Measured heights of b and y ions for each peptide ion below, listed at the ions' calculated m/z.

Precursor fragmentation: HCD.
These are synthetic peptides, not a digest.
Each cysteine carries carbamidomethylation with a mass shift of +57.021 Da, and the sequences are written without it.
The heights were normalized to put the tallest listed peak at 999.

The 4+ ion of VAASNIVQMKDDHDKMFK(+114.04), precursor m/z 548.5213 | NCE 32
productMz = 1277.594 | rel = 110 | label = y9
productMz = 1149.499 | rel = 160 | label = y8
productMz = 1034.472 | rel = 80 | label = y7
productMz = 975.464 | rel = 250 | label = y15++
productMz = 931.948 | rel = 220 | label = y14++
productMz = 919.445 | rel = 140 | label = y6
productMz = 874.927 | rel = 350 | label = y13++
productMz = 818.385 | rel = 999 | label = y12++
productMz = 782.387 | rel = 160 | label = y5
productMz = 768.850 | rel = 260 | label = y11++
productMz = 704.821 | rel = 250 | label = y10++
productMz = 698.003 | rel = 110 | label = y17+++
productMz = 674.324 | rel = 70 | label = y16+++
productMz = 667.360 | rel = 110 | label = y4
productMz = 650.645 | rel = 160 | label = y15+++
productMz = 639.301 | rel = 110 | label = y9++
productMz = 539.265 | rel = 150 | label = y3
productMz = 517.740 | rel = 110 | label = y7++
productMz = 460.226 | rel = 80 | label = y6++
productMz = 408.224 | rel = 320 | label = y2
productMz = 261.156 | rel = 480 | label = y1
productMz = 242.150 | rel = 130 | label = b3
productMz = 171.113 | rel = 709 | label = b2
productMz = 131.081 | rel = 90 | label = y1++

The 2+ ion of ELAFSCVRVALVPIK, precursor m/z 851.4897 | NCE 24
productMz = 1555.866 | rel = 50 | label = b14
productMz = 1345.730 | rel = 669 | label = b12
productMz = 1246.661 | rel = 90 | label = b11
productMz = 1241.740 | rel = 40 | label = y11
productMz = 1154.708 | rel = 10 | label = y10
productMz = 1133.577 | rel = 30 | label = b10
productMz = 1062.540 | rel = 10 | label = b9
productMz = 895.609 | rel = 30 | label = y8
productMz = 786.968 | rel = 60 | label = y14++
productMz = 730.426 | rel = 60 | label = y13++
productMz = 721.895 | rel = 60 | label = b13++
productMz = 694.908 | rel = 40 | label = y12++
productMz = 673.368 | rel = 60 | label = b12++
productMz = 640.439 | rel = 10 | label = y6
productMz = 623.834 | rel = 80 | label = b11++
productMz = 569.402 | rel = 30 | label = y5
productMz = 567.292 | rel = 60 | label = b10++
productMz = 456.318 | rel = 80 | label = y4
productMz = 357.250 | rel = 999 | label = y3
productMz = 314.171 | rel = 20 | label = b3
productMz = 243.134 | rel = 20 | label = b2
productMz = 147.113 | rel = 110 | label = y1

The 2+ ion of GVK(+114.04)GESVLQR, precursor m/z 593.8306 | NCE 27
productMz = 1030.564 | rel = 140 | label = y8
productMz = 1012.542 | rel = 20 | label = b9
productMz = 884.484 | rel = 30 | label = b8
productMz = 788.426 | rel = 869 | label = y7
productMz = 771.400 | rel = 40 | label = b7
productMz = 731.405 | rel = 100 | label = y6
productMz = 672.331 | rel = 10 | label = b6
productMz = 602.362 | rel = 170 | label = y5
productMz = 565.320 | rel = 120 | label = y9++
productMz = 515.786 | rel = 999 | label = y8++
productMz = 515.330 | rel = 40 | label = y4
productMz = 506.775 | rel = 40 | label = b9++
productMz = 456.257 | rel = 20 | label = b4
productMz = 416.262 | rel = 100 | label = y3
productMz = 399.235 | rel = 380 | label = b3
productMz = 303.178 | rel = 60 | label = y2
productMz = 175.119 | rel = 60 | label = y1
productMz = 157.097 | rel = 30 | label = b2

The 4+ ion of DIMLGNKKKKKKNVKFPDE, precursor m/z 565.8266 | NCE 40
productMz = 1104.605 | rel = 30 | label = y9
productMz = 976.510 | rel = 60 | label = y8
productMz = 951.079 | rel = 50 | label = b16++
productMz = 894.528 | rel = 160 | label = y15++
productMz = 877.545 | rel = 60 | label = b15++
productMz = 848.415 | rel = 40 | label = y7
productMz = 734.372 | rel = 40 | label = y6
productMz = 706.942 | rel = 40 | label = b12++
productMz = 678.063 | rel = 140 | label = y17+++
productMz = 635.304 | rel = 70 | label = y5
productMz = 634.383 | rel = 190 | label = y16+++
productMz = 596.688 | rel = 190 | label = y15+++
productMz = 585.366 | rel = 60 | label = b15+++
productMz = 552.806 | rel = 60 | label = y9++
productMz = 539.666 | rel = 30 | label = y13+++
productMz = 507.209 | rel = 270 | label = y4
productMz = 488.759 | rel = 30 | label = y8++
productMz = 360.140 | rel = 999 | label = y3
productMz = 263.087 | rel = 200 | label = y2
productMz = 229.118 | rel = 400 | label = b2
productMz = 148.060 | rel = 519 | label = y1

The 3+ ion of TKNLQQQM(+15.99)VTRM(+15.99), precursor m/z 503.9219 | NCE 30
productMz = 925.423 | rel = 150 | label = y7
productMz = 841.453 | rel = 100 | label = b7
productMz = 797.364 | rel = 260 | label = y6
productMz = 713.394 | rel = 220 | label = b6
productMz = 704.855 | rel = 80 | label = y11++
productMz = 672.856 | rel = 100 | label = b11++
productMz = 669.306 | rel = 669 | label = y5
productMz = 585.336 | rel = 290 | label = b5
productMz = 527.244 | rel = 120 | label = y8++
productMz = 522.270 | rel = 999 | label = y4
productMz = 494.748 | rel = 80 | label = b8++
productMz = 463.215 | rel = 80 | label = y7++
productMz = 457.277 | rel = 240 | label = b4
productMz = 423.202 | rel = 969 | label = y3
productMz = 421.230 | rel = 70 | label = b7++
productMz = 399.186 | rel = 110 | label = y6++
productMz = 357.201 | rel = 290 | label = b6++
productMz = 344.193 | rel = 230 | label = b3
productMz = 335.157 | rel = 140 | label = y5++
productMz = 322.154 | rel = 280 | label = y2
productMz = 293.171 | rel = 150 | label = b5++
productMz = 230.150 | rel = 549 | label = b2
productMz = 166.053 | rel = 160 | label = y1

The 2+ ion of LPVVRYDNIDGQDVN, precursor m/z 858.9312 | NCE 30
productMz = 1584.802 | rel = 20 | label = b14
productMz = 1506.718 | rel = 30 | label = y13
productMz = 1485.733 | rel = 270 | label = b13
productMz = 1407.650 | rel = 40 | label = y12
productMz = 1370.706 | rel = 180 | label = b12
productMz = 1308.582 | rel = 30 | label = y11
productMz = 1242.648 | rel = 150 | label = b11
productMz = 1185.626 | rel = 450 | label = b10
productMz = 1070.599 | rel = 410 | label = b9
productMz = 957.515 | rel = 290 | label = b8
productMz = 843.472 | rel = 210 | label = b7
productMz = 802.389 | rel = 20 | label = y14++
productMz = 792.904 | rel = 20 | label = b14++
productMz = 743.370 | rel = 999 | label = b13++
productMz = 728.445 | rel = 50 | label = b6
productMz = 685.857 | rel = 120 | label = b12++
productMz = 647.263 | rel = 20 | label = y6
productMz = 621.828 | rel = 60 | label = b11++
productMz = 593.317 | rel = 210 | label = b10++
productMz = 565.382 | rel = 140 | label = b5
productMz = 535.803 | rel = 40 | label = b9++
productMz = 532.236 | rel = 30 | label = y5
productMz = 479.261 | rel = 60 | label = b8++
productMz = 475.215 | rel = 30 | label = y4
productMz = 409.281 | rel = 40 | label = b4
productMz = 347.156 | rel = 50 | label = y3
productMz = 310.213 | rel = 100 | label = b3
productMz = 232.129 | rel = 170 | label = y2
productMz = 211.144 | rel = 180 | label = b2
productMz = 133.061 | rel = 260 | label = y1

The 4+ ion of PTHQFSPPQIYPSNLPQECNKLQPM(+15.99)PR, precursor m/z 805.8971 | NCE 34
productMz = 1513.725 | rel = 350 | label = y12
productMz = 1416.672 | rel = 60 | label = y11
productMz = 1296.637 | rel = 100 | label = b11
productMz = 1288.614 | rel = 110 | label = y10
productMz = 1168.542 | rel = 30 | label = b20++
productMz = 1159.571 | rel = 100 | label = y9
productMz = 1133.574 | rel = 210 | label = b10
productMz = 1044.504 | rel = 100 | label = y17++
productMz = 1020.490 | rel = 629 | label = b9
productMz = 962.972 | rel = 599 | label = y16++
productMz = 914.446 | rel = 140 | label = y15++
productMz = 892.431 | rel = 40 | label = b8
productMz = 885.497 | rel = 90 | label = y7
productMz = 870.930 | rel = 90 | label = y14++
productMz = 813.908 | rel = 150 | label = y13++
productMz = 795.378 | rel = 180 | label = b7
productMz = 757.366 | rel = 999 | label = y12++
productMz = 740.865 | rel = 30 | label = b13++
productMz = 708.840 | rel = 80 | label = y11++
productMz = 698.326 | rel = 959 | label = b6
productMz = 697.349 | rel = 40 | label = b12++
productMz = 644.810 | rel = 50 | label = y10++
productMz = 644.318 | rel = 330 | label = y5
productMz = 642.317 | rel = 50 | label = y16+++
productMz = 611.294 | rel = 340 | label = b5
productMz = 567.291 | rel = 180 | label = b10++
productMz = 516.260 | rel = 659 | label = y4
productMz = 510.749 | rel = 769 | label = b9++
productMz = 464.225 | rel = 250 | label = b4
productMz = 446.719 | rel = 230 | label = b8++
productMz = 419.207 | rel = 30 | label = y3
productMz = 398.193 | rel = 490 | label = b7++
productMz = 349.666 | rel = 60 | label = b6++
productMz = 336.167 | rel = 90 | label = b3
productMz = 272.172 | rel = 170 | label = y2
productMz = 175.119 | rel = 140 | label = y1

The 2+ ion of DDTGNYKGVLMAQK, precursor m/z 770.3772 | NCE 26
productMz = 1393.642 | rel = 30 | label = b13
productMz = 1265.583 | rel = 140 | label = b12
productMz = 1194.546 | rel = 120 | label = b11
productMz = 1063.505 | rel = 150 | label = b10
productMz = 1037.581 | rel = 90 | label = y9
productMz = 950.421 | rel = 130 | label = b9
productMz = 874.518 | rel = 220 | label = y8
productMz = 746.423 | rel = 360 | label = y7
productMz = 712.864 | rel = 310 | label = y13++
productMz = 666.237 | rel = 170 | label = b6
productMz = 655.350 | rel = 999 | label = y12++
productMz = 604.826 | rel = 140 | label = y11++
productMz = 590.333 | rel = 190 | label = y5
productMz = 503.173 | rel = 40 | label = b5
productMz = 477.249 | rel = 200 | label = y4
productMz = 346.208 | rel = 210 | label = y3
productMz = 275.171 | rel = 130 | label = y2
productMz = 147.113 | rel = 190 | label = y1

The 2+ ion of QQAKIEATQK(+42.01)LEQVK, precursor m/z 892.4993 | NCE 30
productMz = 1527.874 | rel = 330 | label = y13
productMz = 1456.837 | rel = 200 | label = y12
productMz = 1328.742 | rel = 769 | label = y11
productMz = 1215.658 | rel = 999 | label = y10
productMz = 1086.615 | rel = 430 | label = y9
productMz = 1015.578 | rel = 430 | label = y8
productMz = 914.531 | rel = 110 | label = y7
productMz = 828.470 | rel = 90 | label = y14++
productMz = 786.472 | rel = 260 | label = y6
productMz = 764.441 | rel = 230 | label = y13++
productMz = 728.922 | rel = 310 | label = y12++
productMz = 698.383 | rel = 120 | label = b6
productMz = 616.366 | rel = 80 | label = y5
productMz = 569.341 | rel = 110 | label = b5
productMz = 503.282 | rel = 370 | label = y4
productMz = 374.240 | rel = 120 | label = y3
productMz = 328.162 | rel = 290 | label = b3
productMz = 257.124 | rel = 320 | label = b2
productMz = 246.181 | rel = 220 | label = y2
productMz = 147.113 | rel = 120 | label = y1

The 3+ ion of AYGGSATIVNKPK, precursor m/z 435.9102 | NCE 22
productMz = 799.504 | rel = 30 | label = y7
productMz = 698.456 | rel = 30 | label = y6
productMz = 617.843 | rel = 150 | label = y12++
productMz = 585.372 | rel = 70 | label = y5
productMz = 536.311 | rel = 999 | label = y11++
productMz = 507.801 | rel = 30 | label = y10++
productMz = 486.303 | rel = 40 | label = y4
productMz = 479.290 | rel = 20 | label = y9++
productMz = 435.774 | rel = 20 | label = y8++
productMz = 244.166 | rel = 20 | label = y2
productMz = 235.108 | rel = 90 | label = b2

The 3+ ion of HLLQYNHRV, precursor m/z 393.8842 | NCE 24
productMz = 816.411 | rel = 158 | label = y6
productMz = 769.399 | rel = 105 | label = b6
productMz = 688.353 | rel = 631 | label = y5
productMz = 655.356 | rel = 263 | label = b5
productMz = 525.289 | rel = 894 | label = y4
productMz = 521.793 | rel = 631 | label = y8++
productMz = 492.293 | rel = 999 | label = b4
productMz = 465.251 | rel = 683 | label = y7++
productMz = 411.246 | rel = 946 | label = y3
productMz = 408.709 | rel = 158 | label = y6++
productMz = 364.234 | rel = 315 | label = b3
productMz = 344.680 | rel = 158 | label = y5++
productMz = 274.187 | rel = 158 | label = y2
productMz = 263.148 | rel = 105 | label = y4++
productMz = 251.150 | rel = 631 | label = b2
productMz = 246.650 | rel = 105 | label = b4++
productMz = 206.127 | rel = 210 | label = y3++